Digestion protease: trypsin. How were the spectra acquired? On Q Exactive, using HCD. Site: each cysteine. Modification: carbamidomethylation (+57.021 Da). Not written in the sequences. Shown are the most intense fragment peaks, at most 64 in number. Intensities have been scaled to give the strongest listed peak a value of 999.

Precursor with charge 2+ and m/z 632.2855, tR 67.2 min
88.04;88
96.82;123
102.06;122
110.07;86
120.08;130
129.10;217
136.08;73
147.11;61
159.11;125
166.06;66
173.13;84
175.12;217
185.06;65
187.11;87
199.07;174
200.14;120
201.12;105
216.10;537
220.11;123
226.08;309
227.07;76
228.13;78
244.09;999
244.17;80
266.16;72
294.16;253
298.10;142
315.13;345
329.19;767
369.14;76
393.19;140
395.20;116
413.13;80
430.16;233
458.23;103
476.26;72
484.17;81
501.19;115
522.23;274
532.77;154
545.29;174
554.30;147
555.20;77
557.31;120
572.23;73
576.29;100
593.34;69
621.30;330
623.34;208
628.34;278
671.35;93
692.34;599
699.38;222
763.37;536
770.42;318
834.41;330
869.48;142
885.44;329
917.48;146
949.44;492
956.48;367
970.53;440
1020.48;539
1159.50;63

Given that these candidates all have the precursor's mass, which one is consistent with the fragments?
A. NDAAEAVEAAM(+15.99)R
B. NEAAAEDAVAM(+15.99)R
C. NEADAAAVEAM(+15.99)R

Best fit: C

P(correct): 99%
Ions assigned: 175.12: y1 | 393.19: y3 | 522.23: y4 | 621.30: y5 | 692.34: y6 | 763.37: y7 | 834.41: y8 | 949.44: y9 | 1020.48: y10 | 244.09: b2 | 315.13: b3 | 430.16: b4 | 501.19: b5 | 572.23: b6 | 329.19: y3-64 | 458.23: y4-64 | 557.31: y5-64 | 628.34: y6-64 | 699.38: y7-64 | 770.42: y8-64 | 885.44: y9-64 | 956.48: y10-64 | 226.08: b2-18 | 227.07: b2-17 | 298.10: b3-17 | 413.13: b4-17 | 484.17: b5-17 | 555.20: b6-17 | 216.10: a2 | 88.04: Imm-D | 102.06: Imm-E